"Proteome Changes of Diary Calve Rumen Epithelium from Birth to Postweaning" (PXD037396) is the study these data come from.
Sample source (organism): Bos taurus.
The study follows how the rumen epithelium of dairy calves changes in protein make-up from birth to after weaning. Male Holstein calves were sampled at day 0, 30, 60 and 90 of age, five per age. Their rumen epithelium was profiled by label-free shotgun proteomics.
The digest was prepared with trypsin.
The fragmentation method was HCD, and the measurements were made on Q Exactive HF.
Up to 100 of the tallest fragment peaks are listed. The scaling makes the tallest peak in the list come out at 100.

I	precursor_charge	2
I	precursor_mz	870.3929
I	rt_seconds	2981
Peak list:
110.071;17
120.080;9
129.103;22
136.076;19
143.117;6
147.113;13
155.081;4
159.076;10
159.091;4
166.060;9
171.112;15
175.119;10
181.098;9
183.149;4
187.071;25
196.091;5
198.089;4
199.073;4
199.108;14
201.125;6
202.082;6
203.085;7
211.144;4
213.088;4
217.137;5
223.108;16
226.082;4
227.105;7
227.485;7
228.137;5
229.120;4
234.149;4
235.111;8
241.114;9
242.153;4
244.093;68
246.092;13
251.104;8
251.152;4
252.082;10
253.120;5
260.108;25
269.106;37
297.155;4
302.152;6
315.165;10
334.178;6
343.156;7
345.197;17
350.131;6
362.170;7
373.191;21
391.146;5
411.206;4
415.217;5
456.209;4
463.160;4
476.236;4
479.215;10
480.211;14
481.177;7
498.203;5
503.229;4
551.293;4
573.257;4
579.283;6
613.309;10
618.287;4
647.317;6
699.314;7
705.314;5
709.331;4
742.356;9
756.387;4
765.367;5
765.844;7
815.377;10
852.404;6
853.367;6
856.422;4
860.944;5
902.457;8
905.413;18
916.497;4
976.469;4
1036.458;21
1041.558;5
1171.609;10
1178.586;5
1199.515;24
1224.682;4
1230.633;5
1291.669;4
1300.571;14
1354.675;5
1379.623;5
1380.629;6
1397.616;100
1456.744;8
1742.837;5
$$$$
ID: DAGVPTYMYEFQYR - secure, 99%
Modified residues: none | Formula: C80H110N18O24S | Calculated mass: 1738.7661 Da | Mass error: +3.0 ppm | Share of listed intensity explained: 39% | Cleavages seen: 10 of 13 | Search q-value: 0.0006 | Taxon: Bos taurus | Stretches of unproven order: D1-A2, F11-Y13
Fragment matches:
120.080 → F immonium
136.076 → Y immonium
159.076 → a2
175.119 → y1
187.071 → b2
226.082 → b3-18
244.093 → b3
315.165 → a4
343.156 → b4
362.170 → internal PTY
613.309 → y4
699.314 → y10^2
742.356 → y5
905.413 → y6
1036.458 → y7
1199.515 → y8
1300.571 → y9
1379.623 → y10-18
1380.629 → y10-18 13C
1397.616 → y10